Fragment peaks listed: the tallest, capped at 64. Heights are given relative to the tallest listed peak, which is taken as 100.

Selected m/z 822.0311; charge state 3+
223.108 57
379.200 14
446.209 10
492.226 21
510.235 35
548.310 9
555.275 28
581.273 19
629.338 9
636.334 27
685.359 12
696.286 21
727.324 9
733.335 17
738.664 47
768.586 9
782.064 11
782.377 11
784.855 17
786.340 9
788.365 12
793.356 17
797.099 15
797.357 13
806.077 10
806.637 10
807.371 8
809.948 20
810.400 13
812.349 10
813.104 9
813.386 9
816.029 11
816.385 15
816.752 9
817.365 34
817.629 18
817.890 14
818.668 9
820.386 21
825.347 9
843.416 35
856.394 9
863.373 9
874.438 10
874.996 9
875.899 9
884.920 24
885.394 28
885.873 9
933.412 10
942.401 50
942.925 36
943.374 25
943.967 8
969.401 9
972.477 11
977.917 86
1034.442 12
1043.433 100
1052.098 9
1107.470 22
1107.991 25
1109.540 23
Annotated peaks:
548.310,y5+
685.359,y6+
843.416,y8+
972.477,y9+
1109.540,y10+
555.275,y10++
784.855,y15++
820.386,y16++
884.920,y17++
942.401,y18++
977.917,y19++
1043.433,y20++
1107.470,y21++
738.664,y21+++
379.200,b3+
510.235,b4+
581.273,b5+
696.286,b6+
825.347,b7+
875.899,y17-H2O++
933.412,y18-H2O++
969.401,y19-NH3++
1034.442,y20-H2O++
492.226,b4-H2O+
1107.991,b21-H2O++
223.108,a2+
816.029,precursor-H2O+++
446.209,internal KMAD
Rank 1: SYKMADEAGSEADHEGTHSTKRG (confidence 0.99)
Chemical formula: C99H154N32O40S | Mass error: -0.2 ppm | Matched intensity: 60% | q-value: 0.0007 | Protein match: Fibrinogen alpha chain (FGA, P02671) | Residues: 600-622 | Taxon: Homo sapiens | Order not fixed by the main ion series: S1-Y2, G9-D13, G16-T17, S19-G23

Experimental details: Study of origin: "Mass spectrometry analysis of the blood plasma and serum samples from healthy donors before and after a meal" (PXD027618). Sample: Homo sapiens. Sample conditions: material: blood serum; clinical group: healthy; extract: endogenous peptides (below 10 kDa ultrafiltrate, C18 desalted). The peptides were analyzed without enzymatic digestion. Analysis was carried out on Q Exactive HF.